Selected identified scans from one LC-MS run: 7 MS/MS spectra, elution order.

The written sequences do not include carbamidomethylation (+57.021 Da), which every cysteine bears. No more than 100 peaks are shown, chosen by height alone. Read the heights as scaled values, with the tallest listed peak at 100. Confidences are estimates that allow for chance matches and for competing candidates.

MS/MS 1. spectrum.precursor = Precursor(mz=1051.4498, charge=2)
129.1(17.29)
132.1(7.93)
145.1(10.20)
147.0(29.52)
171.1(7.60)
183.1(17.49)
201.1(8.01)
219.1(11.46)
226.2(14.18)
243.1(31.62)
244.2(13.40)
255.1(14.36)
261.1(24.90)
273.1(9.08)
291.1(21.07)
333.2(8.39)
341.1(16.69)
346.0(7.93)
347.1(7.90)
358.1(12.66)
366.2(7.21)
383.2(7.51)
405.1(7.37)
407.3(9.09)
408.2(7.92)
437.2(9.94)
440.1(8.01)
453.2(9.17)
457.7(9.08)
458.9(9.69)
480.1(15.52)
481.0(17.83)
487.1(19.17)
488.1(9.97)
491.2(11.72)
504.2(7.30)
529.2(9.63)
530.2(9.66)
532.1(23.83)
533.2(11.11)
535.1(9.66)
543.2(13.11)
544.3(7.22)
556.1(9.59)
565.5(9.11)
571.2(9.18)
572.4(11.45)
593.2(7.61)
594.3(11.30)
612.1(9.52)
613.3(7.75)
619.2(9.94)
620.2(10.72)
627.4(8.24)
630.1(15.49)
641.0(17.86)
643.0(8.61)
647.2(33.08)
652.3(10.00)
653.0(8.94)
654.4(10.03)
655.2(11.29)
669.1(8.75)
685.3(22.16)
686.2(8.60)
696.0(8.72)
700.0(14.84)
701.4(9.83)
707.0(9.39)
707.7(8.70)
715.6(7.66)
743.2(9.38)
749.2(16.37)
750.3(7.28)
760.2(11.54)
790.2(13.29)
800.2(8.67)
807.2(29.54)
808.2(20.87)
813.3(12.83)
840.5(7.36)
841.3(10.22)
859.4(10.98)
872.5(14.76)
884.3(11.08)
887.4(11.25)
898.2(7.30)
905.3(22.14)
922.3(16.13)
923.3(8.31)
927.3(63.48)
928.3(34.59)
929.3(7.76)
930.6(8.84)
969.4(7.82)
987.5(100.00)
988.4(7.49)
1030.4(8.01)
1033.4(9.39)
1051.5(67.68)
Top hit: NQDECIVALHDCN(+0.98)GDVNK [very likely]
PTMs: deamidation on N13
Precursor error: +0.5 ppm
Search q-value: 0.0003
Source protein: Ubiquitin-associated protein 2 (Ubap2, Q91VX2)
Fragment annotation:
147.0 → y1
261.1 → y2
532.1 → y5
647.2 → y6
807.2 → y7
922.3 → y8
530.2 → y9^2
358.1 → b3
487.1 → b4
760.2 → b6
859.4 → b7
790.2 → y7-NH3
630.1 → b5-NH3
743.2 → b6-NH3
841.3 → b7-H2O
243.1 → b2 or y2-H2O
533.2 → y5 13C
923.3 → y8 13C

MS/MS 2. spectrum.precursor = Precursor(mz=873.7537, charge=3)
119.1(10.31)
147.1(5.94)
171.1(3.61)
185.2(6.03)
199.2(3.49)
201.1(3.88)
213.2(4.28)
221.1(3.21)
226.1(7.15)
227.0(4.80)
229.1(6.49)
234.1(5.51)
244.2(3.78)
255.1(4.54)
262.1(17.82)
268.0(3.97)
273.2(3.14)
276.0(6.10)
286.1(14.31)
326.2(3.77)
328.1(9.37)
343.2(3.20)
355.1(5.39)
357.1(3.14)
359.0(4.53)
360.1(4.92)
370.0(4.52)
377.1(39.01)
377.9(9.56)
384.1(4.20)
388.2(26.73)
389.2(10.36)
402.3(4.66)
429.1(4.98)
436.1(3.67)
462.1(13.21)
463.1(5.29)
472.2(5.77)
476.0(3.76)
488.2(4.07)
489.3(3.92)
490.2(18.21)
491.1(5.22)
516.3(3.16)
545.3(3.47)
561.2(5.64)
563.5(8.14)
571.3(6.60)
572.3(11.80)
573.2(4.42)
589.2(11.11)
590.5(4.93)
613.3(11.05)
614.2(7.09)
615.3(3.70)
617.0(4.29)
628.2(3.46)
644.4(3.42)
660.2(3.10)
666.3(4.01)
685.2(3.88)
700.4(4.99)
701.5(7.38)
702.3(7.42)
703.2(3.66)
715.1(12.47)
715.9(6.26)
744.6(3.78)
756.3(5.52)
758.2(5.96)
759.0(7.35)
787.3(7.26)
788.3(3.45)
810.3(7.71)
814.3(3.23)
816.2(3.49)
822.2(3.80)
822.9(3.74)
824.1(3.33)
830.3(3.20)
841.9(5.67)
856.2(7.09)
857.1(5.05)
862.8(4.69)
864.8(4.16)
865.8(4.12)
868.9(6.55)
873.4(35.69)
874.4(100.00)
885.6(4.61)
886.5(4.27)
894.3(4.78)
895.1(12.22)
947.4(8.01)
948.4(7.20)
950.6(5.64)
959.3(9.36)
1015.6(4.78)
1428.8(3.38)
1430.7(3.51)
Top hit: TCDIVIEGSQSPTSPVCSSPKPGSK picked at isotope +1 [near certain]
PTMs: only the fixed ones
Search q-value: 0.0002
Source protein: F-box only protein 10 (Fbxo10, Q7TQF2)
Fragment annotation:
147.1 → y1
388.2 → y4
516.3 → y5
613.3 → y6
700.4 → y7
572.3 → y11^2
666.3 → y13^2
1428.8 → y14
715.1 → y14^2
822.9 → y16^2
1015.6 → y20^2
262.1 → b2
377.1 → b3
490.2 → b4
589.2 → b5
702.3 → b6
644.4 → b12^2
273.2 → y3-H2O
472.2 → b4-H2O
462.1 → a4
947.4 → y9 or a9
377.9 → b3 13C
491.1 → b4 13C
703.2 → b6 13C

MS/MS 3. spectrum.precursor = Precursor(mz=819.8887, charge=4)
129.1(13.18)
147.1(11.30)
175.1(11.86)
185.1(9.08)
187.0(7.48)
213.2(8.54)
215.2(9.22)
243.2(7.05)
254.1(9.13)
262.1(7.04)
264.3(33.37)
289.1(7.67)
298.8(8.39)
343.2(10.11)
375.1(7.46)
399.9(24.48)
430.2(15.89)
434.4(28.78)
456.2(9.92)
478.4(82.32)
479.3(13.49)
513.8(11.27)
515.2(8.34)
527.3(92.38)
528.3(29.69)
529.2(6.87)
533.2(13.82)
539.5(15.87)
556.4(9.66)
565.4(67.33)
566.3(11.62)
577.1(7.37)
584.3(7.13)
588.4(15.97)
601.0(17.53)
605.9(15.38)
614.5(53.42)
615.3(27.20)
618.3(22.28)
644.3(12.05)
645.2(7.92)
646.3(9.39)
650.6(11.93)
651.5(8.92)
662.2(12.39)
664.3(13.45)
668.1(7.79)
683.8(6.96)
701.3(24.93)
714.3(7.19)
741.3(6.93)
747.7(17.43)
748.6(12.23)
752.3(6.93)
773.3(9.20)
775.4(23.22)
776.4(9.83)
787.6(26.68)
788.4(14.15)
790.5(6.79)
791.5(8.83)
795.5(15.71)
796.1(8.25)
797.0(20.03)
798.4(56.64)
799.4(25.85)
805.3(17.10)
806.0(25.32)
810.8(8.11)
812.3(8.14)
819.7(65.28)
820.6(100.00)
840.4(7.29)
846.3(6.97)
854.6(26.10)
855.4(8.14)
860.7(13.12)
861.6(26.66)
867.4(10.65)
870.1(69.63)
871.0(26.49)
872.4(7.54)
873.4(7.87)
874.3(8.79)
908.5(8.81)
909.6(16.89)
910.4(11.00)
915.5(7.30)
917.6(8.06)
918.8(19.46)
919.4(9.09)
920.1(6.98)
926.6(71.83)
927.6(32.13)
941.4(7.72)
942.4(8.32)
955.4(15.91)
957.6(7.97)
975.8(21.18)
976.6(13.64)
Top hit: SSPALKEDSVDVVLEDCKEPLS(+79.97)PSSPPTGR [near certain]
PTMs: phosphorylation on S22
Precursor error: -0.4 ppm
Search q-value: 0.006
Source protein: DNA (cytosine-5)-methyltransferase 3-like (Dnmt3l, Q9CWR8)
Fragment annotation:
430.2 → y4
527.3 → y5
264.3 → y5^2
614.5 → y6
701.3 → y7
798.4 → y8
854.6 → y15^2
683.8 → y18^3
343.2 → b4
456.2 → b5
584.3 → b6
915.5 → b9
565.4 → b11^2
867.4 → y9-H3PO4
434.4 → y9-H3PO4^2
870.1 → y16-H3PO4^2
926.6 → y17-H3PO4^2
254.1 → b3-H2O
147.1 → a2
175.1 → y1 or b2
795.5 → parent-H3PO4^4
528.3 → y5 13C
615.3 → y6 13C
799.4 → y8 13C

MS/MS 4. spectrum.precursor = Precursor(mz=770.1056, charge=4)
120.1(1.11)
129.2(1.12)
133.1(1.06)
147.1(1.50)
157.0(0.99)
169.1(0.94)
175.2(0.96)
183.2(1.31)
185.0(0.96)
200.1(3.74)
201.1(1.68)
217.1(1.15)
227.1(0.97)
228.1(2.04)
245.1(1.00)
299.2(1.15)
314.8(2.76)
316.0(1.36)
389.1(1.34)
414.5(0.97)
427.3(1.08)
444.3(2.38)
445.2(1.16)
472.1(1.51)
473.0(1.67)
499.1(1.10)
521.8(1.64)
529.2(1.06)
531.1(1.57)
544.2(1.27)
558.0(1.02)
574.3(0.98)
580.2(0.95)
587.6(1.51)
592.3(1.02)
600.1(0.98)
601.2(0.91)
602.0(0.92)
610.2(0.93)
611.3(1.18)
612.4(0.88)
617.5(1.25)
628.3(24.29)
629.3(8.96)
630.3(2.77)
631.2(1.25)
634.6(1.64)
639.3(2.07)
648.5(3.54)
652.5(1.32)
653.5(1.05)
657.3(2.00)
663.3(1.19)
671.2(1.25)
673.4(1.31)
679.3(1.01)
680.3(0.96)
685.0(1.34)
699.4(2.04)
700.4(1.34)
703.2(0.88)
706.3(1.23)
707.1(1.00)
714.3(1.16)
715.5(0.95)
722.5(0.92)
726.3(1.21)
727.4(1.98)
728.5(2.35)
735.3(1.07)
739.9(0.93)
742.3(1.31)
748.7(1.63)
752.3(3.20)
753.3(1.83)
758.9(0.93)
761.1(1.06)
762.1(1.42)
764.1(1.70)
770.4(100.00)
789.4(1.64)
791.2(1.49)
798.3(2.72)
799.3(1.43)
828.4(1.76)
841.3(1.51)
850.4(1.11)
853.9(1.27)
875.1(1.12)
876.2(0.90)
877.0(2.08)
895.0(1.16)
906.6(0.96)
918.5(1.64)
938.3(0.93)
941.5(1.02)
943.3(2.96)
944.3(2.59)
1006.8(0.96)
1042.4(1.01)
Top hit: GREDAVAEDVCIDLTCDSGSQAVPSPATR picked at isotope +1 [near certain]
PTMs: only the fixed ones
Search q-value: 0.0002
Fragment annotation:
175.2 → y1
444.3 → y4
727.4 → y7
798.3 → y8
529.2 → b5
699.4 → b7
828.4 → b8
943.3 → b9
1042.4 → b10
628.3 → y6 or b6
799.3 → y8 13C

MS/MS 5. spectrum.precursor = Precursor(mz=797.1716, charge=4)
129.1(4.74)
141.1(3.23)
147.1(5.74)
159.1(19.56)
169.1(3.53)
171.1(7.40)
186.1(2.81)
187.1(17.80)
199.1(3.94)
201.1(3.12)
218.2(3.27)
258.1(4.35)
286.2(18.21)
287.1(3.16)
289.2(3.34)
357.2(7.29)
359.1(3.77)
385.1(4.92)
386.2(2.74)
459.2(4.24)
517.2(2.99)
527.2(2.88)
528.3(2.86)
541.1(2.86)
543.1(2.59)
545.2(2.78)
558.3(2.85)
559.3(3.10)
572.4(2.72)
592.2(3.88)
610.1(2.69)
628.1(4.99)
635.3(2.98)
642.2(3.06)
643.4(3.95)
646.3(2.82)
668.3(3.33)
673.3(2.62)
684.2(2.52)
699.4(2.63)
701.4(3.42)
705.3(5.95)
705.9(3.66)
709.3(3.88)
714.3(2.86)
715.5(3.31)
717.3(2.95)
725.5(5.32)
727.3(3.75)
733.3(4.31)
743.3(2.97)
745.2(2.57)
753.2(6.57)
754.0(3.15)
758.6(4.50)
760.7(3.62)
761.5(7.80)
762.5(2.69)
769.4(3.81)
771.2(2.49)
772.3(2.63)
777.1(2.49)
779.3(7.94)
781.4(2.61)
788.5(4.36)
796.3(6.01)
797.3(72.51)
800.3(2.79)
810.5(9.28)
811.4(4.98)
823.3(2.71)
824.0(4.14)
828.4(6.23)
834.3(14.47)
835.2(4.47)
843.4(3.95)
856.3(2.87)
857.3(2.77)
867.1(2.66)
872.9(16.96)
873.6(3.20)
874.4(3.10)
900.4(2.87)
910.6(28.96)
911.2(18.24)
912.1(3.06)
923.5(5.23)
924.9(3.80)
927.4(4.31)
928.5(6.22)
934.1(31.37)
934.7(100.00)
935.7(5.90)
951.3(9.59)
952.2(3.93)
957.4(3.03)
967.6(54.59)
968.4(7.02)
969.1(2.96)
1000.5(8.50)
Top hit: ADVVANDAGDRVTPAIVAYSEREQVVGLAAK picked at isotope +1 [near certain]
PTMs: none
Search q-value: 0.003
Source protein: Heat shock 70 kDa protein 14 (Hspa14, Q99M31)
Fragment annotation:
147.1 → y1
218.2 → y2
289.2 → y3
558.3 → y6
810.5 → y15^2
951.3 → y18^2
834.3 → y24^3
872.9 → y25^3
934.1 → y27^3
967.6 → y28^3
1000.5 → y29^3
187.1 → b2
286.2 → b3
159.1 → a2
910.6 → y26^3 or b10-H2O

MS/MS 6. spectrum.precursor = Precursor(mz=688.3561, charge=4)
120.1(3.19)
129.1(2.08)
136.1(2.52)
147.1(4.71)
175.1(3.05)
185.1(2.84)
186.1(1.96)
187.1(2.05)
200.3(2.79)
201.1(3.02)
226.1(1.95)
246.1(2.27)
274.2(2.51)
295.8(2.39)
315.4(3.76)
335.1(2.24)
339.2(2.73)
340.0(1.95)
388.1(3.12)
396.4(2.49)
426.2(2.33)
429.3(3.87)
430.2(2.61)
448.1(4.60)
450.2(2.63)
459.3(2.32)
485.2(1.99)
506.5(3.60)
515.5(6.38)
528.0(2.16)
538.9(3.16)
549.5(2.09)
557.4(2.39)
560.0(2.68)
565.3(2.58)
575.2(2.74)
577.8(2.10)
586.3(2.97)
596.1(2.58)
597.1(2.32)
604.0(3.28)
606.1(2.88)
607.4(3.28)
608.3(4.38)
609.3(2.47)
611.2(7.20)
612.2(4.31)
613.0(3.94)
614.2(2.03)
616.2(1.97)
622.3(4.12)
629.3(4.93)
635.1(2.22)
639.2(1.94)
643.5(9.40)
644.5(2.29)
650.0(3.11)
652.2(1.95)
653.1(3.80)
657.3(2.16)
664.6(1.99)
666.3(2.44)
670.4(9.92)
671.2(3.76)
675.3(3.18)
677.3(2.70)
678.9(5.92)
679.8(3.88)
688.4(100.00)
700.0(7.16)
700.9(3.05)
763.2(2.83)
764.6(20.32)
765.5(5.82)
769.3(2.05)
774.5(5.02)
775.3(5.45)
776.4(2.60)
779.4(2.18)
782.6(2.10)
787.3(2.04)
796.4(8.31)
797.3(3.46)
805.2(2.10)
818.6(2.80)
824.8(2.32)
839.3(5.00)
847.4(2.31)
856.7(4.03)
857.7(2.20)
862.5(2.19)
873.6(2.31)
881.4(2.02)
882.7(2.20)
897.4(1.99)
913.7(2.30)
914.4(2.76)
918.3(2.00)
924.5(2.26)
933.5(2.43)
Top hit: AQIHN(+0.98)GILRLPAIEPSDQGQYLCR [very likely]
PTMs: deamidation on N5
Precursor error: -0.6 ppm
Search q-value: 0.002
Source protein: Basement membrane-specific heparan sulfate proteoglycan core protein (Hspg2, Q05793)
Fragment annotation:
175.1 → y1
335.1 → y2
448.1 → y3
611.2 → y4
796.4 → y6
924.5 → y7
450.2 → b4
565.3 → b5
622.3 → b6
643.5 → b12^2
700.0 → b13^2
764.6 → b14^2
856.7 → b16^2
136.1 → imm Y
797.3 → y6 13C

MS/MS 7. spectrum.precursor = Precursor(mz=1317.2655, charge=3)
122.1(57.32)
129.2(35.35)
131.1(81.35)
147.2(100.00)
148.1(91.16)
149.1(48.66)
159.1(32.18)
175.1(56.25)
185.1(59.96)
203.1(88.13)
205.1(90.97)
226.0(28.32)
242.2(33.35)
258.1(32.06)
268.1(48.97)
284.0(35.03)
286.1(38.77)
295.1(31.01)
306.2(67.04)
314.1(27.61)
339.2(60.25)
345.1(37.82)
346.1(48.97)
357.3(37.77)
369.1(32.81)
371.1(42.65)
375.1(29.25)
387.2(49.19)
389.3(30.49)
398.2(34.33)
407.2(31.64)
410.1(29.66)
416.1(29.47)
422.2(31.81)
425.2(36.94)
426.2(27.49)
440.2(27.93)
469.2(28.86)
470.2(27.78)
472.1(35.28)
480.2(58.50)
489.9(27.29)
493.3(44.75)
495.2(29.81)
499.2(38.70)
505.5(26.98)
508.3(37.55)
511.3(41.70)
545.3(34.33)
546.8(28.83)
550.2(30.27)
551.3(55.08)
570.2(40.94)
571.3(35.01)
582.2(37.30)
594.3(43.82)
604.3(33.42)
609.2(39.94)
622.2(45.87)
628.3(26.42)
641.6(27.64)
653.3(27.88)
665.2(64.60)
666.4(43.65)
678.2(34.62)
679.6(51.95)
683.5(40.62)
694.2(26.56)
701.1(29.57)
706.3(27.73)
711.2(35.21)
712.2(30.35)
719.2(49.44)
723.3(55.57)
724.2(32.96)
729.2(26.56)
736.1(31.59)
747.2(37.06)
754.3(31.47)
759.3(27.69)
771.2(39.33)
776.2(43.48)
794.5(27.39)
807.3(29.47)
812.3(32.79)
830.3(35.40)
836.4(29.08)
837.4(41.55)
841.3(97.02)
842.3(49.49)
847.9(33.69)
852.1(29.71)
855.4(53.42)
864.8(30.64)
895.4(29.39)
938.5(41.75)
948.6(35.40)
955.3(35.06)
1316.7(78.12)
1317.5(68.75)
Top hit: DDDFGKYNFLLQEDGDTTGATPDAPVAATATAATTTTGE picked at isotope +1 [very likely]
PTMs: none
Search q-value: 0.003
Source protein: Zinc finger CCCH type containing 7B (Zc3h7b, F8VPP8)
Fragment annotation:
148.1 → y1
205.1 → y2
306.2 → y3
407.2 → y4
508.3 → y5
609.2 → y6
346.1 → b3
493.3 → b4
550.2 → b5
678.2 → b6
841.3 → b7
955.3 → b8
203.1 → a2
842.3 → b7 13C

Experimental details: Derived from Mus musculus. The sample: material: foetal testis; time: embryonic day 16.5; genotype: Spocd1 HA-tagged (Spocd1HA/+); treatment: benzonase; extract: anti-HA immunoprecipitation. Protease for the digest: trypsin. For these measurements the instrument was Orbitrap Fusion Lumos and fragmentation was done by HCD. Expect fragment mass errors of up to 0.5 m/z.